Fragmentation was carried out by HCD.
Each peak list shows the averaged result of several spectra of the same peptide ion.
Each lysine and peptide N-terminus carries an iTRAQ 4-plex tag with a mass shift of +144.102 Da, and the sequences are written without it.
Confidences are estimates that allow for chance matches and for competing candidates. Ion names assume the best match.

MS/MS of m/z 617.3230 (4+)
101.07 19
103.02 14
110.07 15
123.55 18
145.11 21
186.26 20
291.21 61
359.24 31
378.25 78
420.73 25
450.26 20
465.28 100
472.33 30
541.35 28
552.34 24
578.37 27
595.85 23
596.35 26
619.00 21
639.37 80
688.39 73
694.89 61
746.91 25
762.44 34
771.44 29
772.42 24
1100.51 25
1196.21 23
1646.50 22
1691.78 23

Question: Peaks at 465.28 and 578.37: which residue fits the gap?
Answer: The gap comes to 113.09. The residue that fits is leucine or isoleucine (L/I), residue mass 113.08.

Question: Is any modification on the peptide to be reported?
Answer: Yes. To be listed: phosphorylation on S13.

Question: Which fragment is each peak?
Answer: 465.28 y_3 | 639.37 y_10-H3PO4²⁺ | 378.25 y_2 | 688.39 b_5 | 291.21 y_1 | 762.44 y_6 | 359.24 b_2 | 472.33 b_3 | 771.44 b_6-H2O | 541.35 b_4-H2O | 578.37 y_4 | 596.35 y_9-H3PO4²⁺+i | 746.91 y_12-H3PO4²⁺ | 552.34 y_8-H3PO4²⁺ | 595.85 y_9-H3PO4²⁺ | 145.11 cleaved tag | 101.07 immonium Q

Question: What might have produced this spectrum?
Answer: TLLSETSSQSSKS(+79.97)PSLSSK
P(correct): 0.85
Other contenders: TLLSETSSQSS(+79.97)KSPSLSSK [0.10]
These differ only in where the modification sits.

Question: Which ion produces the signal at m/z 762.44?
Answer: The signal at m/z 762.44 corresponds to y_6, namely the last 6 residues (PSLSSK), charge 1+.

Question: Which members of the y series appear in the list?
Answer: y1, y2, y3, y4 and y6.

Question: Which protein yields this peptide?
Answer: Ubiquitin carboxyl-terminal hydrolase 24 (Usp24, B1AY13), residues 1126 to 1144.